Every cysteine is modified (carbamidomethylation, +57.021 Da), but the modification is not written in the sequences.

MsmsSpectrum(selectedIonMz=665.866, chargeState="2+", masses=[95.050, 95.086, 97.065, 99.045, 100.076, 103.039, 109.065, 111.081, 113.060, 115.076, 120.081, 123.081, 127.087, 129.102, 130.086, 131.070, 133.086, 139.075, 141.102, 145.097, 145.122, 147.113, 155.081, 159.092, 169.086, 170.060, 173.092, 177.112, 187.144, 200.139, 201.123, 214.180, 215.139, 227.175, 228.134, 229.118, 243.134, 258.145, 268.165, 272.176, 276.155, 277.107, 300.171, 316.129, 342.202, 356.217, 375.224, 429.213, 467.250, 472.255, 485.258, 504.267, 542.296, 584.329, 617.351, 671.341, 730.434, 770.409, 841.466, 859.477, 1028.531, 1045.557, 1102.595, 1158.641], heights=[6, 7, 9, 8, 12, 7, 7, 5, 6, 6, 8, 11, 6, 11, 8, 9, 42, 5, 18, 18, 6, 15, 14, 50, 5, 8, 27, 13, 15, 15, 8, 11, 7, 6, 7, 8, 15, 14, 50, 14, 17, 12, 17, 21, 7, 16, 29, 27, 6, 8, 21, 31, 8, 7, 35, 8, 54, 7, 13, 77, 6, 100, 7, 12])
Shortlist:
  ATIWELLEVEK (0.99)
Modifications: none
Monoisotopic mass: 1329.7180 Da
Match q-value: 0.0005
Assigned peaks: 147.113 = y(1) | 276.155 = y(2) | 375.224 = y(3) | 504.267 = y(4) | 617.351 = y(5) | 730.434 = y(6) | 859.477 = y(7) | 1045.557 = y(8) | 1158.641 = y(9) | 173.092 = b(2) | 472.255 = b(4) | 129.102 = y(1)-18 | 130.086 = y(1)-17 | 258.145 = y(2)-18 | 300.171 = y(5)-18^2+ | 841.466 = y(7)-18 | 1028.531 = y(8)-17 | 155.081 = b(2)-18 | 268.165 = b(3)-18 | 145.097 = a(2) | 187.144 = int. TI-28 | 201.123 = int. EV-28 | 215.139 = int. TI | 227.175 = int. LL | 229.118 = int. EV | 243.134 = int. EL | 316.129 = int. WE | 342.202 = int. LEV | 356.217 = int. ELL | 429.213 = int. IWE | 485.258 = int. ELLE | 542.296 = int. IWEL | 159.092 = immonium W

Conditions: Protein digestion was performed with trypsin. The experiment used Q Exactive as its mass spectrometer. Charge deconvolution was applied to those fragments whose charge was readable.